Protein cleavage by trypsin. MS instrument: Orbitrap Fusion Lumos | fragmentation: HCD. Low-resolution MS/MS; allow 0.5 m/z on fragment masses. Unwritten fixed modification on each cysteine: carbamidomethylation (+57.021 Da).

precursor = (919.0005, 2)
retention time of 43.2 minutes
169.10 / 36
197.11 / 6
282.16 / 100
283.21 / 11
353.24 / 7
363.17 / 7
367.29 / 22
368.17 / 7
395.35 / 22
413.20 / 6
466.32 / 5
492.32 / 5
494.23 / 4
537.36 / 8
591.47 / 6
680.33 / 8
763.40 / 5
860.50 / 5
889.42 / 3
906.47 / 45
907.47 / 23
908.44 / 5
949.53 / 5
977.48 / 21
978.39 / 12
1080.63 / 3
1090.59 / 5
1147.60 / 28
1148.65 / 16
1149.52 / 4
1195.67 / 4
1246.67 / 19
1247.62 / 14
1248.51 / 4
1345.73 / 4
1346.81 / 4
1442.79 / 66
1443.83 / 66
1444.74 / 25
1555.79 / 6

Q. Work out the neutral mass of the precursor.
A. The value is 1835.986 Da, the product of (m/z − 1.00728) and 2.

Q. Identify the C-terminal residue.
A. Lysine, written K.

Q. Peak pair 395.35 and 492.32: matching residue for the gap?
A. Here the gap is 96.97, a match for proline (P) with its residue mass of 97.05.

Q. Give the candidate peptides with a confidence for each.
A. PALLPVVGIAPEWMSEK
Confidence: 99%

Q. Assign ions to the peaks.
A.
169.10	b2
282.16	b3
363.17	y3
367.29	a4
395.35	b4
492.32	b5
494.23	y4
591.47	b6
680.33	y5
860.50	b9
889.42	y7-NH3
906.47	y7
907.47	y7 isotope
977.48	y8
978.39	y8 isotope
1090.59	y9
1147.60	y10
1148.65	y10 isotope
1246.67	y11
1247.62	y11 isotope
1345.73	y12
1346.81	y12 isotope
1442.79	y13
1443.83	y13 isotope
1555.79	y14

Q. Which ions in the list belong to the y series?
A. y3, y4, y5, y7, y8, y9, y10, y11, y12, y13 and y14.

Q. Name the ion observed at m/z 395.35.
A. m/z 395.35 is labelled b4, which refers to the first 4 residues (PALL), charge 1+.

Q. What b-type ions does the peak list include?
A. b2, b3, b4, b5, b6 and b9.

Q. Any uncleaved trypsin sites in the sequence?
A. None were missed.